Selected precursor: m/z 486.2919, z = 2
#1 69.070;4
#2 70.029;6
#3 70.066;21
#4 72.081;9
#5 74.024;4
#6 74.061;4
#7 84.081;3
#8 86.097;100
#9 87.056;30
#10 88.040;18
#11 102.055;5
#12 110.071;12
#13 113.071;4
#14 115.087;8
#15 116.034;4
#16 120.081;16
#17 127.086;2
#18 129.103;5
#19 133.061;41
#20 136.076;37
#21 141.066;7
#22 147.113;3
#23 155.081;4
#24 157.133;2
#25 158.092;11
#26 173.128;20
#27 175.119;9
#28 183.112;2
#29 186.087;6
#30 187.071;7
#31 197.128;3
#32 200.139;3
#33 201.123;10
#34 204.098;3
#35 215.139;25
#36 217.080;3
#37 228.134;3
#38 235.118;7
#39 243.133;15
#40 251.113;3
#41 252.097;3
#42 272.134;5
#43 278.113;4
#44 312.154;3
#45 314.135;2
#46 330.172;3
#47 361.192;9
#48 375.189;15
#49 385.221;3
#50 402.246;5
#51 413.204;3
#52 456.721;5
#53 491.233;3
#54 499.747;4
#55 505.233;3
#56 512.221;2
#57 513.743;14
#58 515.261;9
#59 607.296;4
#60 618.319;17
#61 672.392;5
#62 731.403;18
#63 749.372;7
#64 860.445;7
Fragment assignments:
y1	147.11
y6	672.39
b2	201.12
y1-H2O	129.10
y4-NH3++	215.14
b2-H2O	183.11
a1	74.06
a2	173.13
internal PES	314.14
internal VPES	413.20
immonium P	70.07
immonium V	72.08
immonium K-NH3	84.08
immonium L/I	86.10
immonium E	102.06
Likeliest peptide: TVVPESVLK
Conf.: highly likely, 90%
Mods: none; Theoretical neutral mass: 970.5699 Da; Matched intensity: 34%; Observed mass: 970.569 Da

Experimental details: The protein sample was treated with trypsin for digestion. These are HCD spectra.